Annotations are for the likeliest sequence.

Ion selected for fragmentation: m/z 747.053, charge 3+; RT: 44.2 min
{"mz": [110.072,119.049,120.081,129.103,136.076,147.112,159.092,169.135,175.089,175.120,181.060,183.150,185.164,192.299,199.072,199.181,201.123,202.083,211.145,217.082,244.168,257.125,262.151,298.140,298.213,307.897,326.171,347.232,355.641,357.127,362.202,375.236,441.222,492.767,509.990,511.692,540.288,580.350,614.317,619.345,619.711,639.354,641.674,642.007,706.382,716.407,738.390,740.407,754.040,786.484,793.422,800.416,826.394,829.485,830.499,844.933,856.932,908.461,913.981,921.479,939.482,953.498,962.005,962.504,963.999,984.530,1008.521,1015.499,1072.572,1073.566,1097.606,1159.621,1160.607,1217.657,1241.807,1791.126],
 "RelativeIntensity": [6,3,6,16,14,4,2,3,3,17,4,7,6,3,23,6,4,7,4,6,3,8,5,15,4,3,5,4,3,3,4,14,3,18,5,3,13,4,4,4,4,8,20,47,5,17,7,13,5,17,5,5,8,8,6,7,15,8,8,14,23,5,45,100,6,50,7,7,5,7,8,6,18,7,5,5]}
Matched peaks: imm H at 110.072 | imm F at 120.081 | y1 at 175.120 | b2-H2O at 199.072 | b2 at 217.082 | b3-H2O at 298.140 | PLD internal at 326.171 | y3 at 441.222 | y8²⁺ at 492.767 | y4 at 540.288 | y5 at 639.354 | y16³⁺ at 641.674 | y16³⁺ iso1 at 642.007 | y6 at 740.407 | y14²⁺ at 856.932 | y16-NH3²⁺ at 953.498 | y16²⁺ at 962.005 | y16²⁺ iso1 at 962.504 | y8 at 984.530 | y9 at 1097.606
Call: ESVPLDDQEKLPFTVVHER with an M+1 precursor
Confidence: 0.90
Lower-ranked matches: none
Modified residues: none
Molecular formula: C99H156N26O33
Share of listed intensity explained: 53%
Organism: Homo sapiens
Stretches of unproven order: E1-S2, P4-L5, D6-K10, P12-F13, H17-E18

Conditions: The biological material was derived from Homo sapiens. The protease used was trypsin. Fragmentation mode: HCD.